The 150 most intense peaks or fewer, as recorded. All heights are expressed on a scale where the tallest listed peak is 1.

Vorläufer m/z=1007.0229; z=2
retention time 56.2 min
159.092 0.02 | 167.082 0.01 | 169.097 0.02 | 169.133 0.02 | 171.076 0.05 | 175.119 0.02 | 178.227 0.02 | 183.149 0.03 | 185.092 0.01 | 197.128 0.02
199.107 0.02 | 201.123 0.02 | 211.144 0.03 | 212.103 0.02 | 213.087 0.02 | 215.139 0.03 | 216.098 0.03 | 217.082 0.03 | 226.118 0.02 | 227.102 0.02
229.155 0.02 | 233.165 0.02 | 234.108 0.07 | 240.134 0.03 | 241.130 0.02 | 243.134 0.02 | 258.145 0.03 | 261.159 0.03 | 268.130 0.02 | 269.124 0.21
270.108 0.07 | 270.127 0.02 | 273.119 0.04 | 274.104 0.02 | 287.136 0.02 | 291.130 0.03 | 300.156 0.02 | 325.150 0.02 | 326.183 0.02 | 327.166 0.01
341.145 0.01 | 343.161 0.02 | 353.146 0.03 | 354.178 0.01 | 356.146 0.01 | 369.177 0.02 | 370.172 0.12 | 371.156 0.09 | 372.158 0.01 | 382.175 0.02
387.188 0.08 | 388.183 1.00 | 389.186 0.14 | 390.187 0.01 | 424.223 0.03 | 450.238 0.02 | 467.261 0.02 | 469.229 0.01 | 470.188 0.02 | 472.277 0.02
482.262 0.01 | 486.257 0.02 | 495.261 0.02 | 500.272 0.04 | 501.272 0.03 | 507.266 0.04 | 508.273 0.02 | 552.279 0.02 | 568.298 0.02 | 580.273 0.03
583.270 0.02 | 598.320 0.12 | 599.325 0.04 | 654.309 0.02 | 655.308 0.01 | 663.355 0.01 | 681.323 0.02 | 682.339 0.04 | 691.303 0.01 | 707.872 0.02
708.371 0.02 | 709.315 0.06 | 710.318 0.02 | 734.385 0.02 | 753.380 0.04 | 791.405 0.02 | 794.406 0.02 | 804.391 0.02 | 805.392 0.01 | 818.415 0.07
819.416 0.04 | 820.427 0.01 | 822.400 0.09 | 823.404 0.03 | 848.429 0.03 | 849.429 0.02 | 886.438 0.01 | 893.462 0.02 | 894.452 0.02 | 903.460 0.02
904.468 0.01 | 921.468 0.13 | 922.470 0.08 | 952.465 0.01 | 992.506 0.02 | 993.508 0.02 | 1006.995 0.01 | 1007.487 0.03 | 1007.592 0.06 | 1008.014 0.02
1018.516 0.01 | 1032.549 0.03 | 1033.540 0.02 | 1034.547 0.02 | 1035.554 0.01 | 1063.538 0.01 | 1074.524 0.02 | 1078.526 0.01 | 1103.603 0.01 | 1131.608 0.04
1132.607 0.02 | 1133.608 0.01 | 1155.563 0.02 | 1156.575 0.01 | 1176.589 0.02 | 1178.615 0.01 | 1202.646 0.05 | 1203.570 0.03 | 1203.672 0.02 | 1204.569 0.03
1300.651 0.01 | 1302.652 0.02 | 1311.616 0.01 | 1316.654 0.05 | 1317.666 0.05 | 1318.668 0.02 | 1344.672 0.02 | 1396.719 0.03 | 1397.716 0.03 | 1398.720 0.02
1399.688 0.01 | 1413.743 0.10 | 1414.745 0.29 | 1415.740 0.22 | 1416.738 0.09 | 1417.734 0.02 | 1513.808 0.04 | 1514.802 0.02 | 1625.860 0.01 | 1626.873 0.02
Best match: LFYAPAAGGPEELVPIPGNT, 99%
Precursor mass error: +2.9 ppm | Matched intensity: 46% | Bonds covered: 14 of 19 | Species: Homo sapiens | Precursor neutral mass: 2012.031 Da | Termini: one end was not made by the enzyme | Order taken from the database: L1-F2, P5-A6, P10-E11, P15-I16, N19-T20
Explained peaks:
169.097  internal AP
169.133  internal VP-CO
183.149  internal PI-CO
197.128  internal VP
199.107  internal PE-CO
211.144  internal PI
212.103  internal GGP
215.139  internal EL-CO
216.098  y2-H2O
217.082  y2-NH3
227.102  internal PE
233.165  a2
234.108  y2
240.134  internal APA
243.134  internal EL
261.159  b2
269.124  internal PGN
270.127  internal PGN M+1
273.119  y3-H2O
274.104  y3-NH3
291.130  y3
341.145  internal GGPE
354.178  internal PAAGG
356.146  internal PEE
370.172  y4-H2O
371.156  y4-NH3
372.158  y4-NH3 M+1
382.175  internal FYA
388.183  y4
389.186  y4 M+1
390.187  y4 M+2
424.223  b3
469.229  internal PEEL
495.261  b4
568.298  internal PEELV
598.320  y6
599.325  y6 M+1
663.355  b6
734.385  b7
791.405  b8
848.429  b9
849.429  b9 M+1
1074.524  b11
1203.570  b12
1204.569  b12 M+1
1316.654  b13
1317.666  b13 M+1
1318.668  b13 M+2
1625.860  b16

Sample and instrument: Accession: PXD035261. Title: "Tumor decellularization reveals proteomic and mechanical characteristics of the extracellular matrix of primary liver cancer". The biological source of the sample is Homo sapiens. Protease used: trypsin. Mass spectrometer: Orbitrap Fusion Lumos. Fragmentation method: HCD.